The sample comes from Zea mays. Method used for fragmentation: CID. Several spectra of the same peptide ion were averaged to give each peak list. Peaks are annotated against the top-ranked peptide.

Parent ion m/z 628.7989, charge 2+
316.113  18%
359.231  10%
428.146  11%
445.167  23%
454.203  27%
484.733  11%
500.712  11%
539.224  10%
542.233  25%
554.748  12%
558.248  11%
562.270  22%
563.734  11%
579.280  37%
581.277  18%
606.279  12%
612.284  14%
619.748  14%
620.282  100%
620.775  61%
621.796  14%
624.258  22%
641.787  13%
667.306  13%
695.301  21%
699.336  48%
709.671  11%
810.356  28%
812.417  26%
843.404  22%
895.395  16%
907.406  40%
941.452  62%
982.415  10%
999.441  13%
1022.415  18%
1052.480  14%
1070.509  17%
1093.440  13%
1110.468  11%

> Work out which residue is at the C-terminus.
It is lysine (K).

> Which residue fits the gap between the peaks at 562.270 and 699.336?
A residue mass of 137.059, that of histidine (H), matches the observed gap of 137.066.

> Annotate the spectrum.
y5 at 562.270; y6 +H at 699.336; y7 +L at 812.417; y8 +E at 941.452; y9 +E at 1070.509; b3 +WEE at 445.167; b4 +L at 558.248; b5 +H at 695.301; b7 +AE at 895.395; b8 +S at 982.415; b9 +Q at 1110.468; y9-H2O at 1052.480; b9-NH3 at 1093.440; a5 at 667.306; prec-NH3^2+ at 620.282; prec-NH3^2+ M+1 at 620.775

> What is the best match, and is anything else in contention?
WEELHAESQK (prob. 0.99)

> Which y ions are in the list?
y5, y6, y7, y8 and y9.